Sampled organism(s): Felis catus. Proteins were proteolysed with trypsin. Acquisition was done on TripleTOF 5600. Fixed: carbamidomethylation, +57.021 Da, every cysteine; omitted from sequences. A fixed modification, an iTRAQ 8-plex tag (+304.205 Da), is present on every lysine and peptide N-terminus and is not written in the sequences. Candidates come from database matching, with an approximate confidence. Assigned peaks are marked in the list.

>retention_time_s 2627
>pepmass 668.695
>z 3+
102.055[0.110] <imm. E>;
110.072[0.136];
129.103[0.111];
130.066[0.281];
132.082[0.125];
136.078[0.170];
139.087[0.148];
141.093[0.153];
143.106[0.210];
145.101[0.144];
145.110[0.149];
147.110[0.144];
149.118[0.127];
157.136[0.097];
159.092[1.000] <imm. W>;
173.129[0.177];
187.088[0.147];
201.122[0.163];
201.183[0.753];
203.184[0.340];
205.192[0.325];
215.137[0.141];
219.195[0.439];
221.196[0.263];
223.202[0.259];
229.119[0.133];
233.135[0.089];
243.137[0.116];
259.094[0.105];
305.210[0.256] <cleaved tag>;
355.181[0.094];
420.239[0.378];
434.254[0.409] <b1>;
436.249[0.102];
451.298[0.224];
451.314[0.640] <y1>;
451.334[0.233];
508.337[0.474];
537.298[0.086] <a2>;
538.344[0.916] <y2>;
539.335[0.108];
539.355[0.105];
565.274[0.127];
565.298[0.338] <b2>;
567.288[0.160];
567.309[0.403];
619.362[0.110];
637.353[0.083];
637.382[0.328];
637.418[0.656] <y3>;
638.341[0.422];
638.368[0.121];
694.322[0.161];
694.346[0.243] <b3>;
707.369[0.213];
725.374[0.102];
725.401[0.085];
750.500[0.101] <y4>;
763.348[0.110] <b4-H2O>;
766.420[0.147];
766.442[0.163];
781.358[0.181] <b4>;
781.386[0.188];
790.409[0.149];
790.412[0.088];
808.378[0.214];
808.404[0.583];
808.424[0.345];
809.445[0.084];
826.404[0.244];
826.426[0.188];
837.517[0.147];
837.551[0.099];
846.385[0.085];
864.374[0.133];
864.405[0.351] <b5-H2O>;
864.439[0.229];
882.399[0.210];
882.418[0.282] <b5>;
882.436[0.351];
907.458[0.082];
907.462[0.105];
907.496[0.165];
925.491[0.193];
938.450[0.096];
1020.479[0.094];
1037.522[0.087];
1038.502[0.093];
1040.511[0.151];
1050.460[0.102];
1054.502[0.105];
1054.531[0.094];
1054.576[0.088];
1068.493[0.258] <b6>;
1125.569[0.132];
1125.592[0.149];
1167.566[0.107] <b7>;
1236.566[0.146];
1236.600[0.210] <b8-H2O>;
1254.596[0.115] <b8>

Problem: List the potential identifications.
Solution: EMESTWVSLVSK
Certainty: 0.90
Runners-up: nothing close

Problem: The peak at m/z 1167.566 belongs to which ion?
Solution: m/z 1167.566 is labelled b7, which refers to the first 7 residues (EMESTWV), charge 1+.

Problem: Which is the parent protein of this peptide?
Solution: Pre-mRNA-splicing factor SPF27 (BCAS2, A0ABI7Y6P6), residues 216 to 227.

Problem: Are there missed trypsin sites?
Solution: Missed cleavages: none.

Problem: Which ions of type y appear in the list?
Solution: y1, y2, y3 and y4.